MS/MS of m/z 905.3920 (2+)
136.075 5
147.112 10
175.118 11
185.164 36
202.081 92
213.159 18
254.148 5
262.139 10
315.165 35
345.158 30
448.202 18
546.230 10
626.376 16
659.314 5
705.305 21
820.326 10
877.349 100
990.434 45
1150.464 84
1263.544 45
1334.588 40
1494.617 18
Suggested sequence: SNLC[+57.0215]ALC[+57.0215]IGDEQGEN[+0.9840]K at M+1
Conf.: 0.90
Mods: carbamidomethylation on C4, carbamidomethylation on C7 and deamidation on N15; Bonds covered: 12 of 15; Precursor neutral mass: 1808.769 Da (M+1 peak); Residues whose order the peaks leave open: S1-N2, E11-Q12, G13-E14
Interpreted peaks:
147.112	y1
202.081	b2
262.139	y2
315.165	b3
345.158	LC[+57.0215]A internal
448.202	y4
546.230	b5
659.314	b6
705.305	y6
820.326	y7
877.349	y8
990.434	y9
1150.464	y10
1263.544	y11
1334.588	y12
1494.617	y13

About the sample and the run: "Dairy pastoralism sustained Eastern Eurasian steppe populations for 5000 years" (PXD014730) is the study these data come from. Sample details: organism: Homo sapiens (ancient); material: dental calculus; extract: demineralized, SP3 protein extraction. Proteolysis: trypsin. The instrument used was Q Exactive.